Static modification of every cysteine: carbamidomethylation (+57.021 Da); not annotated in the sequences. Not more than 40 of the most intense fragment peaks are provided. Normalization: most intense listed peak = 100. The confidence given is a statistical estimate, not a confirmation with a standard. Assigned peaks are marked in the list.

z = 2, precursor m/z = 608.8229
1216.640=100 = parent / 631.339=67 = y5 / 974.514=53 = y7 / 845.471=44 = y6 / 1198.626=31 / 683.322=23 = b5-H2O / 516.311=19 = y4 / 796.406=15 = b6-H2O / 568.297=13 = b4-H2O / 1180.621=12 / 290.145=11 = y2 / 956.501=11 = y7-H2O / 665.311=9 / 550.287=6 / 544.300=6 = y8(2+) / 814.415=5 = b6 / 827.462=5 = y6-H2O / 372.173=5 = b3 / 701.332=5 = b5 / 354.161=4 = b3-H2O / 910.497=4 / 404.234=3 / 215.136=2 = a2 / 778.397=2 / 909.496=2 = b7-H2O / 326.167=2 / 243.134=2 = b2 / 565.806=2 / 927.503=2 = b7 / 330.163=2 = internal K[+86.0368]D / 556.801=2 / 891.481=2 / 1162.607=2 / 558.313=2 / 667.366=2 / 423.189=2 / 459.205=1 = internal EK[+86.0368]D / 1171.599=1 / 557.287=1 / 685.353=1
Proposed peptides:
1) ELEK[+86.0368]DLIDR (fairly confident)
Modified residues: hydroxyisobutyrylation on K4 | Chemical formula: C52H89N13O20 | Monoisotopic mass: 1215.6347 Da | Explained intensity: 82% | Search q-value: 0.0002 | Precursor neutral mass: 1215.631 Da | Residues whose order the peaks leave open: D8-R9

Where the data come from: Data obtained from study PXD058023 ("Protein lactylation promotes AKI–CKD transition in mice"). This one is from Mus musculus. Conditions of this sample: material: kidney. The digesting enzyme was trypsin. Measurements were performed with timsTOF Pro as the instrument. Fragments with a clear isotope pattern were recalculated as singly charged ions.